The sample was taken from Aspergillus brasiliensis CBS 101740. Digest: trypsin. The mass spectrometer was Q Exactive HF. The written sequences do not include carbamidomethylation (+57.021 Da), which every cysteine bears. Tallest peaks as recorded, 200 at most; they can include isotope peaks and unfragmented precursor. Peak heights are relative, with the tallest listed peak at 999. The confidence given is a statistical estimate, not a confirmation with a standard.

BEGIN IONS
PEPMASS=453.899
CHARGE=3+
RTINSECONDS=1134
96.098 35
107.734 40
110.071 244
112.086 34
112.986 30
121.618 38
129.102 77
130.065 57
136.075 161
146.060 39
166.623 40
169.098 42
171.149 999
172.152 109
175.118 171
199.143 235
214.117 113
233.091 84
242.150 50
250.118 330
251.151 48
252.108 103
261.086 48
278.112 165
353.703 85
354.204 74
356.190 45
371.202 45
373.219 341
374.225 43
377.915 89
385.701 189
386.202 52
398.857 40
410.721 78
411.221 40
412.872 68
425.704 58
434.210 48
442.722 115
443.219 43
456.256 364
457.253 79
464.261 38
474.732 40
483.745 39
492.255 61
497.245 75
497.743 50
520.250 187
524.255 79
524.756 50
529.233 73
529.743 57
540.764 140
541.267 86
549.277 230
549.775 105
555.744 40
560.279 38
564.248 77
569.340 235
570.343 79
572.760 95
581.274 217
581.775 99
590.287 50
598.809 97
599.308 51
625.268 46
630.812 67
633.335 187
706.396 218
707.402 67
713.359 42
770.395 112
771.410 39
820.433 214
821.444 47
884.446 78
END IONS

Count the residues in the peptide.
11 residues.

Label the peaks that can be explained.
110.071	imm H
112.086	imm R-NH3
136.075	imm Y
171.149	a(2)
172.152	a(2) isotope
175.118	y(1)
199.143	b(2)
214.117	int. VN
250.118	int. NY-CO
251.151	int. HL
252.108	int. NH
278.112	int. NY
353.703	y(6)-CH4SO++
354.204	y(6)-CH4SO++ isotope
356.190	y(3)-NH3
373.219	y(3)
374.225	y(3) isotope
385.701	y(6)++
386.202	y(6)++ isotope
410.721	y(7)-CH4SO++
411.221	y(7)-CH4SO++ isotope
434.210	y(7)-NH3++
442.722	y(7)++
456.256	y(4)-CH4SO
492.255	y(8)-CH4SO++
520.250	y(4)
524.255	y(8)++
524.756	y(8)++ isotope
549.277	y(9)-CH4SO++
549.775	y(9)-CH4SO++ isotope
569.340	y(5)-CH4SO
570.343	y(5)-CH4SO isotope
572.760	y(9)-NH3++
581.274	y(9)++
581.775	y(9)++ isotope
590.287	b(5)
598.809	y(10)-CH4SO++
599.308	y(10)-CH4SO++ isotope
630.812	y(10)++
633.335	y(5)
706.396	y(6)-CH4SO
707.402	y(6)-CH4SO isotope
770.395	y(6)
820.433	y(7)-CH4SO
821.444	y(7)-CH4SO isotope
884.446	y(7)

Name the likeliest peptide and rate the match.
VVNYNHLM[Oxidation]PTR (confidence 99%)